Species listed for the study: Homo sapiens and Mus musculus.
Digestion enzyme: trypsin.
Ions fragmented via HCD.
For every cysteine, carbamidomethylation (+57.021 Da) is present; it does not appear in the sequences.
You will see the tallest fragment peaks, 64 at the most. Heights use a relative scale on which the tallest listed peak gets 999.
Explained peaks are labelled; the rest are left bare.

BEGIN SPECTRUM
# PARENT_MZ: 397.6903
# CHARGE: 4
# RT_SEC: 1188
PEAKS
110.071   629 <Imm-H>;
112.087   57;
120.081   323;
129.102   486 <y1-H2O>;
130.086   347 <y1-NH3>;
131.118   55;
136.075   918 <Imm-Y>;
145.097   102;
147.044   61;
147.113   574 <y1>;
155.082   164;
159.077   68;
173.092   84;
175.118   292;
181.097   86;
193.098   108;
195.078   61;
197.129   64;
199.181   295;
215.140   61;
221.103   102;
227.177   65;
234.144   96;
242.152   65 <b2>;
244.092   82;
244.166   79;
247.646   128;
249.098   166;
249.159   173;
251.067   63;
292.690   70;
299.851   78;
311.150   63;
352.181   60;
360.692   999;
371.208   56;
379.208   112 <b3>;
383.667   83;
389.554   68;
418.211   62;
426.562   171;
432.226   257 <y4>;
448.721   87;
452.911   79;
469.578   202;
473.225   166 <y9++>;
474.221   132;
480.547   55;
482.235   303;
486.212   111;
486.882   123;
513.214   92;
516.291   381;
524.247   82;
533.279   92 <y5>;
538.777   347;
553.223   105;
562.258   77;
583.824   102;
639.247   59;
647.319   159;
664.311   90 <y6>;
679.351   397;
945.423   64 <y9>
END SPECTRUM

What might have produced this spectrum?
LQHYTSGHMTPGMK (99%)